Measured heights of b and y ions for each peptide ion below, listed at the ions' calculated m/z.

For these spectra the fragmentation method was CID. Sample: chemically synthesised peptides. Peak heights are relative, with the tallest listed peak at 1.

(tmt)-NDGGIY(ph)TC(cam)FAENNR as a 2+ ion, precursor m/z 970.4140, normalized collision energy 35
289.162	0.030 (y2)
344.213	0.110 (b1)
403.205	0.110 (y3)
455.695	0.020 (y7^2+)
459.240	1.000 (b2)
506.219	0.020 (y8^2+)
516.262	0.120 (b3)
532.247	0.140 (y4)
573.283	0.200 (b4)
603.284	0.210 (y5)
627.734	0.010 (y9^2+)
684.276	0.020 (y10^2+)
686.367	0.170 (b5)
741.298	0.070 (y12^2+)
750.353	0.270 (y6)
798.811	0.020 (y13^2+)
910.384	0.280 (y7)
929.397	0.730 (b6)
1011.431	0.120 (y8)
1030.444	0.080 (b7)
1190.475	0.070 (b8)
1254.461	0.130 (y9)
1337.543	0.160 (b9)
1367.545	0.080 (y10)
1408.581	0.140 (b10)
1424.566	0.100 (y11)
1481.588	0.860 (y12)
1537.623	0.170 (b11)
1596.615	0.100 (y13)
1651.666	0.040 (b12)
1765.709	0.090 (b13)

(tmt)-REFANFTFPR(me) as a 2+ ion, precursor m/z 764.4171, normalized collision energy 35
286.187	0.080 (y2)
386.271	0.220 (b1)
398.211	0.010 (y6^2+)
424.235	0.030 (b5^2+)
433.256	0.070 (y3)
497.769	0.040 (b6^2+)
507.264	0.010 (y8^2+)
515.314	0.090 (b2)
534.303	0.090 (y4)
548.293	0.220 (b7^2+)
571.785	0.020 (y9^2+)
621.827	0.140 (b8^2+)
662.382	0.070 (b3)
670.353	0.080 (b9^2+)
681.372	0.090 (y5)
733.419	1.000 (b4)
795.415	0.060 (y6)
847.462	0.090 (b5)
866.452	0.060 (y7)
994.531	0.070 (b6)
1013.520	0.260 (y8)
1095.578	0.110 (b7)
1142.563	0.330 (y9)
1242.647	0.400 (b8)
1339.700	0.140 (b9)

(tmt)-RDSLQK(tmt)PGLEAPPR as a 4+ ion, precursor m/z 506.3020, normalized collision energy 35
175.119	0.050 (y1)
185.116	0.010 (y3^2+)
193.639	0.030 (b1^2+)
251.153	0.210 (b2^2+)
272.172	0.040 (y2)
294.669	0.040 (b3^2+)
351.211	0.040 (b4^2+)
369.224	0.170 (y3)
370.208	0.030 (y7^2+)
386.271	0.030 (b1)
396.248	0.290 (b6^3+)
398.578	0.010 (y9^3+)
415.240	0.140 (b5^2+)
418.735	0.170 (y8^2+)
428.599	0.060 (b7^3+)
440.262	0.410 (y4)
441.264	0.090 (y10^3+)
447.607	0.150 (b8^3+)
478.959	0.020 (y11^3+)
485.301	0.330 (b9^3+)
501.298	0.030 (b2)
528.315	1.000 (b10^3+)
546.312	0.060 (y13^3+)
551.994	0.710 (b11^3+)
569.304	0.180 (y5)
584.345	0.180 (b12^3+)
588.330	0.010 (b3)
593.869	0.190 (b6^2+)
597.364	0.190 (y9^2+)
616.696	0.070 (b13^3+)
642.395	0.020 (b7^2+)
661.393	0.090 (y10^2+)
670.906	0.060 (b8^2+)
682.388	0.040 (y6)
701.414	0.020 (b4)
717.935	0.030 (y11^2+)
727.448	0.050 (b9^2+)
739.410	0.070 (y7)
761.451	0.170 (y12^2+)
791.969	0.060 (b10^2+)
818.965	0.020 (y13^2+)
827.488	0.070 (b11^2+)
829.473	0.030 (b5)
836.462	0.180 (y8)